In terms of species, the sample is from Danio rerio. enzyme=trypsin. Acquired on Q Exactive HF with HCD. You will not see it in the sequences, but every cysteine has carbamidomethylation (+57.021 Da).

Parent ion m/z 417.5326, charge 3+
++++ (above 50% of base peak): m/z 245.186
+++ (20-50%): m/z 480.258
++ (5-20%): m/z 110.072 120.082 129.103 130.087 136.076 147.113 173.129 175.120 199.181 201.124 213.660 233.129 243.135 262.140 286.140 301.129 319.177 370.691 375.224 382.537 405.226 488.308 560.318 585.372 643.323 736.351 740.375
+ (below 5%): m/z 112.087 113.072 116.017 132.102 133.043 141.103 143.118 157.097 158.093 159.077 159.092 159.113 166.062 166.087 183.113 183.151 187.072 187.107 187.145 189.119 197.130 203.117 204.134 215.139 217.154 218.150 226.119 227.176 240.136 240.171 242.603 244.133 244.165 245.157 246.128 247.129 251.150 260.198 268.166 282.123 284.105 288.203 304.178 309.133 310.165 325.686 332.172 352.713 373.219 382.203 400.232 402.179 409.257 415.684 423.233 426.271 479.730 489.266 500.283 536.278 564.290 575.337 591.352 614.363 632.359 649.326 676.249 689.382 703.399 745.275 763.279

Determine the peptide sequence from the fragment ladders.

The precursor at m/z 417.5326, charge 3+, has a neutral mass of 1249.576 Da.

Stepping through the y ions from the C-terminus, beginning from water plus a proton (19.018):
y1 147.113: +128.095 = K
y2 262.140: +115.027 = D
y3 375.224: +113.084 = L/I
y4 488.308: +113.084 = L/I
y5 575.337: +87.029 = S
y6 632.359: +57.022 = G
y7 689.382: +57.023 = G
MH+ - last y ion: 561.20 = an unresolved gap

Series: b; read from: N-terminus; start: a proton (1.007):
b2 301.129: +300.122 = a gap that may be H + Y, or N + W (this step gives no order)
b3 402.179: +101.050 = T
b ion 676.249: +274.070 = a gap that may be C(+57.02) + N (this step gives no order)
b ion 763.279: +87.030 = S

From b 402.179, y 689.382 and the neutral mass: 160.03 = C(+57.02)

That gives [gap 300.122]TCGGSLLDK; these steps do not settle the rest. L = Leu or Ile.

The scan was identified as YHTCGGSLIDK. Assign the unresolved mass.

300.122: YH, 300.122 by calculation
Peptide mass: 1249.576 Da (calculated).

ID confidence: 0.99
Ions assigned:
147.113  y1
262.140  y2
375.224  y3
488.308  y4
575.337  y5
632.359  y6
689.382  y7
301.129  b2
402.179  b3
676.249  b6
763.279  b7
129.103  y1-18
130.087  y1-17
244.133  y2-18
745.275  b7-18
110.072  H immonium
133.043  C(cam) immonium
136.076  Y immonium